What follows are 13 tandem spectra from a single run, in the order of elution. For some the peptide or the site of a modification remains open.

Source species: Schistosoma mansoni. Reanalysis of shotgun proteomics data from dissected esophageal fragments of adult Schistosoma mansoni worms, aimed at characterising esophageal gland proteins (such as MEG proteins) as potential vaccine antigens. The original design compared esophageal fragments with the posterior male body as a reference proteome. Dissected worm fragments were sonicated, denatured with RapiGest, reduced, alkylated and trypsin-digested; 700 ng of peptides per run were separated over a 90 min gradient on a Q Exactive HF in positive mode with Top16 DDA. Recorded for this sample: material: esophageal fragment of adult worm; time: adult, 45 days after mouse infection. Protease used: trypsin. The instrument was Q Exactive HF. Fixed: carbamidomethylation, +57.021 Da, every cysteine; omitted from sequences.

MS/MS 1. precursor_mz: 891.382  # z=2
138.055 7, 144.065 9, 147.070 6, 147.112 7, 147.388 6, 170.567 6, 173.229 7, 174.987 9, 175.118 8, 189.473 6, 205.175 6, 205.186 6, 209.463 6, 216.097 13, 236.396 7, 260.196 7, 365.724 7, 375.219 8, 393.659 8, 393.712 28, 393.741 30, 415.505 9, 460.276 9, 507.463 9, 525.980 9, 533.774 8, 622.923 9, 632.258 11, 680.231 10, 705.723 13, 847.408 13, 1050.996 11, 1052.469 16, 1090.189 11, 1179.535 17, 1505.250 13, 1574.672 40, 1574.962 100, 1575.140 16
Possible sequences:
1. NTNSDAGACSENTAELK [fairly confident, 90%]
Annotated peaks: y1 147.112 | b2 216.097 | y2 260.196 | y4 460.276 | y11 1179.535

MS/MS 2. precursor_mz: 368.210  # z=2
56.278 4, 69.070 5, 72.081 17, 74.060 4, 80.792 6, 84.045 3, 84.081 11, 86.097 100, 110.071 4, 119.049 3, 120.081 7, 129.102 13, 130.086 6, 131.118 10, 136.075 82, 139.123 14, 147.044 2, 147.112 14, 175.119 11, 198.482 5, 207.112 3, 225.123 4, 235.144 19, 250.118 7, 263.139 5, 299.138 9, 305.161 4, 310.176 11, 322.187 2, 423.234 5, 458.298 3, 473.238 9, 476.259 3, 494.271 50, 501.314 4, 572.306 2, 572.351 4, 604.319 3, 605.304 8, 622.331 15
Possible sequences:
1. IGAAFTR [leaning, 70%]
2. another sequence or form [doubtful, 30%]
Annotated peaks: imm(T) 74.060 | imm(L/I) 86.097 | imm(F) 120.081 | y1 175.119 | y3 423.234 | y4-H2O 476.259 | y4 494.271 | y6-H2O 604.319 | y6-NH3 605.304 | y6 622.331

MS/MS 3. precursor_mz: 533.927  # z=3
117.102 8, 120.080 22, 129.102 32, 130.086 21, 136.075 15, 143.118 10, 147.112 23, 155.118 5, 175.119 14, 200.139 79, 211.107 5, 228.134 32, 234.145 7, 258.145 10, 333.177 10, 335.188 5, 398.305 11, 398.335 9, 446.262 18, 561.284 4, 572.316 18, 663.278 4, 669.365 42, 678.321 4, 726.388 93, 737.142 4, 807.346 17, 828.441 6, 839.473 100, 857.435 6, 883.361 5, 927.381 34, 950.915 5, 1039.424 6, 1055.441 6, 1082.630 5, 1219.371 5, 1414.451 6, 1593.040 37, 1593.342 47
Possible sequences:
1. VQTYFREDDLGEK [fairly confident, 90%]
Annotated peaks: imm(F) 120.080 | y1-H2O 129.102 | y1-NH3 130.086 | imm(Y) 136.075 | y1 147.112 | a2 200.139 | b2-NH3 211.107 | b2 228.134 | y2-H2O 258.145 | y3 333.177 | y4 446.262 | y5 561.284 | y11-NH3++ 678.321

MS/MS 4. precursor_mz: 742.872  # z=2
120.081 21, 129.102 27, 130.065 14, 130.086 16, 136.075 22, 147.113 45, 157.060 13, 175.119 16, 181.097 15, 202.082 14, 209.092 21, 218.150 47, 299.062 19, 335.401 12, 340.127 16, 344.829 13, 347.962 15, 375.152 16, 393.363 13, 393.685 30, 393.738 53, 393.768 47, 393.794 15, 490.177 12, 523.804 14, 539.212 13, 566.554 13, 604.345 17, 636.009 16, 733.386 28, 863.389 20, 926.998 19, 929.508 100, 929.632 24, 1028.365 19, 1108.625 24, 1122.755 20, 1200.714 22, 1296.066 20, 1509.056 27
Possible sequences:
1. QPSNEPVEWSIAK [fairly confident, 90%]
Annotated peaks: y1-H2O 129.102 | y1-NH3 130.086 | y1 147.113 | b2-NH3 209.092 | y2 218.150 | b5-NH3 539.212 | y5 604.345 | y6 733.386 | b8-H2O 863.389 | y8 929.508

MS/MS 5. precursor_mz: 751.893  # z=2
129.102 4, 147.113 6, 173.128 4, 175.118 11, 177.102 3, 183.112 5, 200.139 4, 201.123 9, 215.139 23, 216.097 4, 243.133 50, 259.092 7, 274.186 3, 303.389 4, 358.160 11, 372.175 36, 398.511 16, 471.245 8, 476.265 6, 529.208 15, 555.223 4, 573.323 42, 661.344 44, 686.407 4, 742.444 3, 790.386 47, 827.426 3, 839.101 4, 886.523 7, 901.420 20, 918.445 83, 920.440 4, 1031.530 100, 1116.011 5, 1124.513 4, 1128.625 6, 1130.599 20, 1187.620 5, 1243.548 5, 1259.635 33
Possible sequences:
1. IEEVIQEGQAMVR picked at isotope +1 [fairly confident, 90%]
Annotated peaks: y1 175.118 | a2 215.139 | b2 243.133 | int(EE) 259.092 | y2 274.186 | int(EEV) 358.160 | b3 372.175 | b4 471.245 | y4 476.265 | y6 661.344 | y7 790.386 | y8-NH3 901.420 | y8 918.445 | y9 1031.530 | y10 1130.599 | y11 1259.635

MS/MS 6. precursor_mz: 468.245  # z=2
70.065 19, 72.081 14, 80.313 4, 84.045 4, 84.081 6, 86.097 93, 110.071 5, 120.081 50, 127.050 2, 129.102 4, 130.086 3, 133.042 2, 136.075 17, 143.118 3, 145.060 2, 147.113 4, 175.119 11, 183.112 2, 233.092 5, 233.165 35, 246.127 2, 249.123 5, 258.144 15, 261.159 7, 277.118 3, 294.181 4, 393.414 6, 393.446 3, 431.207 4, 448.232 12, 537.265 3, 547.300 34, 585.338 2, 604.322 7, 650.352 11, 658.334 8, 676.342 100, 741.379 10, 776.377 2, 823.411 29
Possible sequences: no confident match

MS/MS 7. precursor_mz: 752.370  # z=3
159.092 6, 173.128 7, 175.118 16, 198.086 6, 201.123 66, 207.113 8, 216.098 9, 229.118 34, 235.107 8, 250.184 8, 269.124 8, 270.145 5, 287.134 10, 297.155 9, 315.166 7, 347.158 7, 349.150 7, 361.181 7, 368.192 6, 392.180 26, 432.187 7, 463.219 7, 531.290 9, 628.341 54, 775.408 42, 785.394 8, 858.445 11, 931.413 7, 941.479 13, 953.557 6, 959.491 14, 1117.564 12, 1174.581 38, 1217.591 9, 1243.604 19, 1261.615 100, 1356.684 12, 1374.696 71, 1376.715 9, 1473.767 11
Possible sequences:
1. NGRSINPADSNSGSISGRFYR [tentative, 55%]
2. IDGAFNTFFTEMTSGKHVPR [doubtful, 5%]
3. another sequence or form [tentative, 40%]
Annotated peaks for the leading candidate: y1 175.118 | b9++ 463.219 | y6 785.394 | y11 1243.604

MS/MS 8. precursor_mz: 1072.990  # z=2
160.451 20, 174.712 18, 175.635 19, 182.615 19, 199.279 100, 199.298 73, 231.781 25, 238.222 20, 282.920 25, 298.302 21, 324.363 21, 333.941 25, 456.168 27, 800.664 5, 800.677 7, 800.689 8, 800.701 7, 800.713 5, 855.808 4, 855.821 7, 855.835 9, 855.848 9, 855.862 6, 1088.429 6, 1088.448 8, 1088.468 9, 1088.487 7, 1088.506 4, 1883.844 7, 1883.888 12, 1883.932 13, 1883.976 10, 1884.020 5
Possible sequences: no reliable match

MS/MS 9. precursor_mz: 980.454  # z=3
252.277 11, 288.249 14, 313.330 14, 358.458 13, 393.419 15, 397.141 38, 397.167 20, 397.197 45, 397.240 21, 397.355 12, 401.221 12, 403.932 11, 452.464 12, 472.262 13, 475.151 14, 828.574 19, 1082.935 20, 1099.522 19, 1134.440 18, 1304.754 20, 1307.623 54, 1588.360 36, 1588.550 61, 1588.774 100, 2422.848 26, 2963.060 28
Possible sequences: not identified

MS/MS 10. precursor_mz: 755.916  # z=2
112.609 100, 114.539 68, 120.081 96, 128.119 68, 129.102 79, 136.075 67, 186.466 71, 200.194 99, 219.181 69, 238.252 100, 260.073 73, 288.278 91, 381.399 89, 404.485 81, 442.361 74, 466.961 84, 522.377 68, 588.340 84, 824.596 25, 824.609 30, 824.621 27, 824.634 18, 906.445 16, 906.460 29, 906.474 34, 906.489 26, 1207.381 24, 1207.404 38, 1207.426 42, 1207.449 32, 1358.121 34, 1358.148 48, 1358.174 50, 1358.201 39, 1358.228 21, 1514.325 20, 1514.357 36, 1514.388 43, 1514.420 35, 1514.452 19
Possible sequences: no peptide assigned

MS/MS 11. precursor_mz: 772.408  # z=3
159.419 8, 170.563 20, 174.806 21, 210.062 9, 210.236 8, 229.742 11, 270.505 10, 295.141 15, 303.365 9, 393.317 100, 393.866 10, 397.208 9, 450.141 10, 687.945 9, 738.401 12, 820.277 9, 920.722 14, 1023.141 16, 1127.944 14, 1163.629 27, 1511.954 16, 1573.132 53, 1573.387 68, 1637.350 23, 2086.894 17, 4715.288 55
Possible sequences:
1. FSEFSQILSLPGGTILLDYSK [tentative, 60%]
2. another sequence or form [tentative, 40%]
Annotated peaks: y3 397.208 | y6 738.401 | y11 1163.629

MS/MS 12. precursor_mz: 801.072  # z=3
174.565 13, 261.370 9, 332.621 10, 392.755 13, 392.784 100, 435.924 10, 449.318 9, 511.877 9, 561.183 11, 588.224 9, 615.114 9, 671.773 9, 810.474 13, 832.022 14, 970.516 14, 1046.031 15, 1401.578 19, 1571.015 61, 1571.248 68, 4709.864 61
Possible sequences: none found

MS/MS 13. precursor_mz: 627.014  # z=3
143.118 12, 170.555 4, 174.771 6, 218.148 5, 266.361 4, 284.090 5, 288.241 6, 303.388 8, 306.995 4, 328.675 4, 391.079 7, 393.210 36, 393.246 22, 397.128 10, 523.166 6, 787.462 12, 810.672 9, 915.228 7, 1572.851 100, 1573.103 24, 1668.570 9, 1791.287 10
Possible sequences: unidentified